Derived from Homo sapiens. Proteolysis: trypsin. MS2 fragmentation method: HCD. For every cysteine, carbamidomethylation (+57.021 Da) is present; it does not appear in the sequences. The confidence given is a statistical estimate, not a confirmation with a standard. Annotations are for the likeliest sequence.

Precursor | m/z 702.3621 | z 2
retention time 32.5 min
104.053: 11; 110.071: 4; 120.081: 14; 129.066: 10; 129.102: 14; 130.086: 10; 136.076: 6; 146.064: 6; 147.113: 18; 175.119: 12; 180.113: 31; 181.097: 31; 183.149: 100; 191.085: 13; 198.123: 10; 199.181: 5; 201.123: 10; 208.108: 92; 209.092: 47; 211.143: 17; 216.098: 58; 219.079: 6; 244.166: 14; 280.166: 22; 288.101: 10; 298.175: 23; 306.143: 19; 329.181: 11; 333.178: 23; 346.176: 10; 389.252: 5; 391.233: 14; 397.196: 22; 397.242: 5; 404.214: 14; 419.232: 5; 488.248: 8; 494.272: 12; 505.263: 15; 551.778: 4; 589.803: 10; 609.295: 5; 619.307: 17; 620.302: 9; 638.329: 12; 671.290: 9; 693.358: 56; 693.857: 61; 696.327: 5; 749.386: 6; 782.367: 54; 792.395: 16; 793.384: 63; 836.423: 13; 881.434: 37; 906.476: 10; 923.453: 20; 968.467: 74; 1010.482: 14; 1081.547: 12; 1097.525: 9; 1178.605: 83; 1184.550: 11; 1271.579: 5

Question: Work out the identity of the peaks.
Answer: 147.113: y1, 333.178: y3, 404.214: y4, 505.263: y5, 619.307: y6, 782.367: y7, 881.434: y8, 968.467: y9, 1081.547: y10, 1178.605: y11, 589.803: y11++, 638.329: y12++, 129.102: y1-H2O, 130.086: y1-NH3, 208.108: b2-H2O, 209.092: b2-NH3, 306.143: b3-NH3, 419.232: b4-NH3, 198.123: a2, 693.358: precursor-H2O++, 693.857: precursor-NH3++, 129.066: int(AG), 183.149: int(PI-CO), 201.123: int(IS), 211.143: int(PI), 216.098: int(NT), 280.166: int(PIS-H2O), 298.175: int(PIS), 397.242: int(PISV), 136.076: immonium Y

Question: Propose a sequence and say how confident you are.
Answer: QPPISVYNTAGEK (0.99)

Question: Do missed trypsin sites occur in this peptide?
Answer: Missed cleavages: none.

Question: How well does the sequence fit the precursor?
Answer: Taking 702.3619 as the calculated m/z, the error equals +0.3 ppm.

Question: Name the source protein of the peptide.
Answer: Bile salt export pump (ABCB11, O95342), residues 1058 to 1070.

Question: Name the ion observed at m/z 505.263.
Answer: Ion y5 is the peak at m/z 505.263: the last 5 residues (TAGEK), charge 1+.